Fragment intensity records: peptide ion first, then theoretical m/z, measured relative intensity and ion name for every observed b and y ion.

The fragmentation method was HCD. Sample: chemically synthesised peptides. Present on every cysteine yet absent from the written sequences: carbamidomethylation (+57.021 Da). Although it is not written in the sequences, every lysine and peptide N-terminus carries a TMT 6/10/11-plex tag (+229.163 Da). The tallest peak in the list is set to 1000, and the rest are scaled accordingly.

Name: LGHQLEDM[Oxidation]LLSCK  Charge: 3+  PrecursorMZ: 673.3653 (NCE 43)
268.657(10) [y2++], 269.171(140) [b3++], 333.200(1000) [b4++], 343.254(160) [b1], 376.276(280) [y1], 389.742(220) [b5++]
400.276(290) [b2], 454.264(160) [b6++], 511.777(660) [b7++], 536.306(220) [y2], 537.335(640) [b3], 585.295(80) [b8++]
623.338(530) [y3], 665.393(210) [b4], 736.422(190) [y4], 778.477(50) [b5], 849.507(50) [y5], 907.520(30) [b6]
1022.547(50) [b7]

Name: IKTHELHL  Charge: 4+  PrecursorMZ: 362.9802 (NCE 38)
132.102(330) [y1], 269.161(620) [y2], 313.544(90) [b4+++], 324.677(50) [y5++], 343.254(390) [b1], 350.760(1000) [b2++]
356.559(100) [b5+++], 382.245(100) [y3], 394.253(20) [b6+++], 401.284(950) [b3++], 469.813(860) [b4++], 511.287(30) [y4]
534.334(610) [b5++], 590.876(50) [b6++], 700.512(20) [b2], 801.560(20) [b3]

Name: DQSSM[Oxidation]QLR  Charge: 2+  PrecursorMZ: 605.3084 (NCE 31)
175.119(970) [y1], 288.203(90) [y2], 345.197(1000) [b1], 416.262(130) [y3], 560.288(420) [b3], 647.320(380) [b4]
737.361(90) [y6], 794.355(330) [b5], 865.420(410) [y7], 922.414(460) [b6], 1035.498(340) [b7]

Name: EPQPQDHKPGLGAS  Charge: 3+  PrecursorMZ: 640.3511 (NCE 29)
347.193(20) [y4], 359.213(110) [b1], 456.266(20) [b2], 498.295(100) [y8++], 501.267(630) [y6], 531.264(80) [b7++]
555.809(20) [y9++], 584.324(200) [b3], 668.365(120) [y11++], 709.893(1000) [b8++], 780.920(70) [y13++], 809.435(20) [b5]
858.525(80) [y7], 924.462(140) [b6], 995.584(30) [y8], 1061.521(10) [b7], 1110.610(20) [y9]

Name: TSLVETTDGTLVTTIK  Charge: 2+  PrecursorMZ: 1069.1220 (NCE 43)
331.218(410) [b1], 376.276(790) [y1], 418.250(930) [b2], 489.360(270) [y2], 531.334(1000) [b3], 590.407(250) [y3]
630.402(630) [b4], 691.455(310) [y4], 759.445(460) [b5], 790.524(110) [y5], 860.493(150) [b6], 903.608(40) [y6]
961.540(50) [b7], 1061.677(70) [y8], 1076.567(190) [b8], 1133.589(70) [b9], 1176.704(20) [y9], 1234.636(110) [b10]
1277.751(20) [y10], 1347.720(40) [b11], 1446.789(20) [b12], 1507.842(10) [y12]

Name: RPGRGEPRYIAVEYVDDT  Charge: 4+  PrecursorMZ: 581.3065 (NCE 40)
120.066(280) [y1], 235.092(90) [y2], 348.727(40) [b4++], 377.238(20) [b5++], 379.226(50) [b8+++], 386.271(70) [b1]
433.581(20) [b9+++], 441.759(120) [b6++], 471.276(50) [b10+++], 490.285(10) [b7++], 494.955(180) [b11+++], 527.977(240) [b12+++]
540.346(20) [b3], 568.336(30) [b8++], 570.992(1000) [b13+++], 625.346(210) [b14+++], 658.369(20) [b15+++], 696.711(80) [b16+++]
706.410(20) [b10++], 735.053(10) [b17+++], 741.928(60) [b11++], 791.462(70) [b12++], 855.984(250) [b13++], 882.511(20) [b6]
937.515(30) [b14++]

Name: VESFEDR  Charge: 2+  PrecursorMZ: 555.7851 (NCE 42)
175.119(1000) [y1], 290.146(370) [y2], 329.239(150) [b1], 419.188(20) [y3], 458.281(140) [b2], 545.313(180) [b3]
566.257(10) [y4], 653.289(70) [y5], 692.382(70) [b4], 782.332(40) [y6], 821.424(40) [b5], 936.451(60) [b6]

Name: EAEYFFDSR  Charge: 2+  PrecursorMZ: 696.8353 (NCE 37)
175.119(130) [y1], 262.151(1000) [y2], 359.213(150) [b1], 377.178(20) [y3], 430.250(90) [b2], 524.246(20) [y4]
559.292(260) [b3], 671.315(20) [y5], 722.356(240) [b4], 834.378(50) [y6], 869.424(140) [b5], 963.421(20) [y7]
1016.493(40) [b6], 1034.458(70) [y8], 1131.520(150) [b7]

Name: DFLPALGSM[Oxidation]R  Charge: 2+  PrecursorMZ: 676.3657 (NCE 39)
175.119(370) [y1], 345.197(750) [b1], 466.208(20) [y4], 492.266(790) [b2], 605.350(1000) [b3], 702.402(90) [b4]
747.382(110) [y7], 773.440(510) [b5], 860.466(20) [y8], 886.524(160) [b6], 943.545(510) [b7], 1007.534(30) [y9]
1030.577(60) [b8]

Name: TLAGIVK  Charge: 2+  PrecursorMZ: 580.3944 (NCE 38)
331.218(930) [b1], 376.276(1000) [y1], 444.302(630) [b2], 475.344(670) [y2], 515.339(560) [b3], 572.361(630) [b4]
588.428(160) [y3], 645.450(650) [y4], 685.445(570) [b5], 716.487(520) [y5], 784.513(300) [b6], 829.571(320) [y6]

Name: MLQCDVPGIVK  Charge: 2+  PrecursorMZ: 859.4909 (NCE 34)
361.211(460) [b1], 376.276(410) [y1], 474.295(250) [b2], 475.344(220) [y2], 588.428(40) [y3], 602.353(200) [b3]
645.450(70) [y4], 742.502(710) [y5], 762.384(60) [b4], 841.571(150) [y6], 877.411(1000) [b5], 956.598(30) [y7]
976.479(240) [b6], 1073.532(20) [b7], 1116.628(50) [y8], 1130.554(90) [b8], 1243.638(60) [b9], 1244.687(50) [y9]
1342.706(30) [b10], 1357.771(30) [y10]